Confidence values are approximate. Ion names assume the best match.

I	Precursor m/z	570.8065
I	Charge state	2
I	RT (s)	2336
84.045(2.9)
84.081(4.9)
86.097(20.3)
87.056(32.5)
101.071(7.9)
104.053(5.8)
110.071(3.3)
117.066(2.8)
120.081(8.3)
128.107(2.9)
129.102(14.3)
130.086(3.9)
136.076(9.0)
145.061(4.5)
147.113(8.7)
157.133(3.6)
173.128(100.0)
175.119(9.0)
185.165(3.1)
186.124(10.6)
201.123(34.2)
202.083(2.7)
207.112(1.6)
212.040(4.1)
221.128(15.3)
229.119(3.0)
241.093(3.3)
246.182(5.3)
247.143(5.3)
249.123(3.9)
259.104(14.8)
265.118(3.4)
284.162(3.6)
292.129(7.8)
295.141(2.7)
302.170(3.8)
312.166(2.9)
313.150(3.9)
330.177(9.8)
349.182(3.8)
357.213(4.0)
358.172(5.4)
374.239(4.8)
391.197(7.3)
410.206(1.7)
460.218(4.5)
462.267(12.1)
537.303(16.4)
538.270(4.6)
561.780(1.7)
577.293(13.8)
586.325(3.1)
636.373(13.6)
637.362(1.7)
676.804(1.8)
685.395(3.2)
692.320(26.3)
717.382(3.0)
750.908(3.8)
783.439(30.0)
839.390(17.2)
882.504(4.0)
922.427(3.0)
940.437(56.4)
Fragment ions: N immonium 87.056, y6 783.439, y4 537.303, b3 259.104, y1-H2O 129.102, y5 636.373, a4 330.177, Y immonium 136.076, y1 147.113, F immonium 120.081, Q immonium 101.071, VYQ internal 391.197, b4 358.172, y2 246.182, K-NH3 immonium 84.081, y3 374.239, FVYQ internal 538.270, b2 145.061, y3-NH3 357.213, y7 882.504, y1-NH3 130.086, b3-H2O 241.093, Q-NH3 immonium 84.045, a2 117.066, FVY internal 410.206
Peptide: GSNVFVYQVK
Match probability: 99%
Other possibilities: none
Mods: none
Theoretical neutral mass: 1139.5975 Da
Mass error: +0.8 ppm
Cleavages seen: 8 of 9
Measured neutral mass: 1139.598 Da
Order not shown by the fragments: G1-S2

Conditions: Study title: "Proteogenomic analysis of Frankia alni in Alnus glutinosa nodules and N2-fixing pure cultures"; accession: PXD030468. The origin of the sample is Frankia alni. Experimental condition: strain: ACN14a. Protease: trypsin. Mass spectrometer used: Q Exactive HF.